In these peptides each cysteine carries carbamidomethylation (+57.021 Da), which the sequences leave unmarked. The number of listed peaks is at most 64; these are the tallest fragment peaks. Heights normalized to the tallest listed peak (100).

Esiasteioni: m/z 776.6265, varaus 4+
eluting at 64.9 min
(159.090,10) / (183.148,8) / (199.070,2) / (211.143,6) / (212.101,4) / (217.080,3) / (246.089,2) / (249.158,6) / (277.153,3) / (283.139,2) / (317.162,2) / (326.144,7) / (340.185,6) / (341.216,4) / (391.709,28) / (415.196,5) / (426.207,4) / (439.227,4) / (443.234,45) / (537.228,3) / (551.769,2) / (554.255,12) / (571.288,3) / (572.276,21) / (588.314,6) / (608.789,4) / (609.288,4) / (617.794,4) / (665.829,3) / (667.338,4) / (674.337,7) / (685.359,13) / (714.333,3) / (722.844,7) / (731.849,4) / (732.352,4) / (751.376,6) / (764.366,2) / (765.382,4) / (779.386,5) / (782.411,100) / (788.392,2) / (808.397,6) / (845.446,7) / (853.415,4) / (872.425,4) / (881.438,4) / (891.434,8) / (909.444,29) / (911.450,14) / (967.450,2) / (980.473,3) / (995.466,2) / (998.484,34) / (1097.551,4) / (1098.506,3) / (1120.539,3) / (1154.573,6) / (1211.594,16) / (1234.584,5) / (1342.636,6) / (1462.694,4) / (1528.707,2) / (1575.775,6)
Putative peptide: KLM(+15.99)AQYGTPNNIDIWMGGVSEPLEPNGR
Estimated probability: 99%
Close rivals: none in contention
Theoretical neutral mass: 3102.4903 Da | Precursor mass error: -4.3 ppm | Cleavages seen: 19 of 27 | From protein: Myeloperoxidase (Mpo, P11247) | Protein's organism: Mus musculus | Observed mass: 3102.477 Da
Annotation: {"immonium W": 159.09, "internal PL-CO": 183.15, "internal SE-H2O": 199.07, "internal PL": 211.14, "internal PN": 212.10, "internal SE": 217.08, "internal MGG": 246.09, "internal PNN": 326.14, "internal EPL": 340.19, "y(7)++": 391.71, "internal DIW": 415.20, "y(4)-NH3+": 426.21, "internal PNNI": 439.23, "y(4)+": 443.23, "b(10)-H2O++": 551.77, "internal PNNID": 554.26, "b(5)-NH3+": 571.29, "y(5)+": 572.28, "b(5)+": 588.31, "b(11)-H2O++": 608.79, "b(11)-H2O++ M+1": 609.29, "b(11)++": 617.79, "b(12)-NH3++": 665.83, "internal PNNIDI": 667.34, "b(12)++": 674.34, "y(6)+": 685.36, "b(13)-H2O++": 722.84, "b(13)++": 731.85, "b(13)++ M+1": 732.35, "b(6)+": 751.38, "y(7)-NH3+": 765.38, "b(14)-H2O++": 779.39, "y(7)+": 782.41, "b(14)++": 788.39, "b(7)+": 808.40, "b(8)-CH4SO+": 845.45, "b(15)-H2O++": 872.43, "b(15)++": 881.44, "b(8)-H2O+": 891.43, "b(8)+": 909.44, "y(8)+": 911.45, "y(9)-H2O+": 980.47, "b(18)-NH3++": 995.47, "y(9)+": 998.48, "y(10)+": 1097.55, "b(10)+": 1120.54, "y(11)+": 1154.57, "y(12)+": 1211.59, "b(11)+": 1234.58, "y(13)+": 1342.64, "b(13)+": 1462.69, "y(14)+": 1528.71, "b(14)+": 1575.78}

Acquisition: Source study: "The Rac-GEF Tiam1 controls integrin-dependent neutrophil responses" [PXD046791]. This one is from Mus musculus. Digested with trypsin. How were the spectra acquired? On Orbitrap Fusion Lumos, using HCD.